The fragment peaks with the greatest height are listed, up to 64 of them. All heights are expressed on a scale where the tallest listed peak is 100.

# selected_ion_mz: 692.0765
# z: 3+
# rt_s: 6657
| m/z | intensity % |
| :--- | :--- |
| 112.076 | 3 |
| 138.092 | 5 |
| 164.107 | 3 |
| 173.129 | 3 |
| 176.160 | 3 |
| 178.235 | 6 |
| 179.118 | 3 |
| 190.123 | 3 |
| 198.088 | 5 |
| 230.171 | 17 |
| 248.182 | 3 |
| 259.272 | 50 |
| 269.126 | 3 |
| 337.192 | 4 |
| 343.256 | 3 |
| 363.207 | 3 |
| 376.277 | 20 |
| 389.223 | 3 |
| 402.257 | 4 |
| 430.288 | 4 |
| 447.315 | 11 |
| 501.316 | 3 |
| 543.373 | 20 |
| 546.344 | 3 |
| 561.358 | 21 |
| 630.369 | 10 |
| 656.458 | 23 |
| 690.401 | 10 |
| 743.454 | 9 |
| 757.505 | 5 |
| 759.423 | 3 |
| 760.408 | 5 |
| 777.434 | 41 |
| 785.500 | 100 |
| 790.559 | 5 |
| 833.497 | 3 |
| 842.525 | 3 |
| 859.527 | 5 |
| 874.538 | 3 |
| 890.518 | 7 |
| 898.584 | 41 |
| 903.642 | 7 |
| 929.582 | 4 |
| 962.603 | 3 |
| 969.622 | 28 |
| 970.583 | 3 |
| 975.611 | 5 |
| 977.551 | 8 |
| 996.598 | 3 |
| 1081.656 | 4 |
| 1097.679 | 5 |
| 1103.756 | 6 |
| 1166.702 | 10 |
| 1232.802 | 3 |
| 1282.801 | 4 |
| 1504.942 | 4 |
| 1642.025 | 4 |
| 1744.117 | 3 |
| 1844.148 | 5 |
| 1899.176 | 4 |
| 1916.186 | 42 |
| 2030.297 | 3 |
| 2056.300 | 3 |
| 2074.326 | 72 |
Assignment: (+229.16)-LSLIELAQSISENAK(+229.16)
Assignment confidence: 0.99
Next best: none close
Monoisotopic mass: 2073.2087 Da | Error: -0.5 ppm | Bonds covered: 14 of 14 | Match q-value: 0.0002 | From protein: Dihydrolipoyllysine-residue acetyltransferase component of acetoin cleaving system (acoC, O31550) | Residues: 285-299 | Taxon: Bacillus subtilis | Residues whose order the peaks leave open: none
Peak annotations: y1 (376.277), y2 (447.315), y3 (561.358), y4 (690.401), y5 (777.434), y5 2+ (389.223), y6 (890.518), y7 (977.551), b1 (343.256), b2 (430.288), b3 (543.373), b4 (656.458), b5 (785.500), b6 (898.584), b7 (969.622), b8 (1097.679), y4-NH3 2+ (337.192), y5-H2O (759.423), y5-NH3 (760.408), b9-H2O (1166.702), a5 (757.505), tag ion (230.171)

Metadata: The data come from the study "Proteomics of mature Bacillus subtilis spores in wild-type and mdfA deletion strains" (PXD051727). The biological material was derived from Bacillus subtilis PY79. Experimental condition: strain: PY79; material: mature spores; extract: high pH reversed-phase peptide fraction; fraction: 7. Protease used: trypsin. Analysis was carried out on Orbitrap Fusion.